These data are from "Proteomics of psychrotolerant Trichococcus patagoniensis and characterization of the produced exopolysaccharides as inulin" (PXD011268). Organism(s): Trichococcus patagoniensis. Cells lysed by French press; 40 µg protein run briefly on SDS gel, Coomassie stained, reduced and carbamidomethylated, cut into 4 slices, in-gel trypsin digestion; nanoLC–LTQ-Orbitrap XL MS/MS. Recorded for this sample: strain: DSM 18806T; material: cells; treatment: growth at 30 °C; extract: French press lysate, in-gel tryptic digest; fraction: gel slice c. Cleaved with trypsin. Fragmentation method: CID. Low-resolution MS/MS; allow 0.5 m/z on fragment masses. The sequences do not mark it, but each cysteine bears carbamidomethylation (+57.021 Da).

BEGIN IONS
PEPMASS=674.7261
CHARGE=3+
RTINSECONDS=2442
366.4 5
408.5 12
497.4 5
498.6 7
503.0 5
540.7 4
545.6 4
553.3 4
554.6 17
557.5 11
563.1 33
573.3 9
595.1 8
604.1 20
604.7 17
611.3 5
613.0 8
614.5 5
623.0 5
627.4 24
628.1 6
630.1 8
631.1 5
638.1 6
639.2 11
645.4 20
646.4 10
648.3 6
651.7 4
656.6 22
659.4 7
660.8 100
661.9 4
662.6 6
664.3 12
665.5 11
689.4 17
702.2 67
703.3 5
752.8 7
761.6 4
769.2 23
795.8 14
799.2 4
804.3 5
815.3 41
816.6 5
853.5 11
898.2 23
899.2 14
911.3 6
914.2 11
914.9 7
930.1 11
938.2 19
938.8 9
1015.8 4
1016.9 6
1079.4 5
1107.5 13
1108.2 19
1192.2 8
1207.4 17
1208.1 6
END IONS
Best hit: LKAEDLVEPIVIGNVDAVK - 0.99
Modifications: none | Chemical formula: C91H156N22O29 | Explained intensity: 58% | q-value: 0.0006
Assignments:
554.6	b10^2
563.1	y11^2
604.1	b11^2
627.4	y12^2
628.1	y6-NH3
660.8	b12^2
689.4	b13^2
702.2	y7
703.3	y7 M+1
769.2	b7
795.8	b15^2
815.3	y8
853.5	b16^2
898.2	b8
899.2	b8 M+1
914.2	y9
938.2	b18^2
1107.5	y11-NH3
1207.4	b11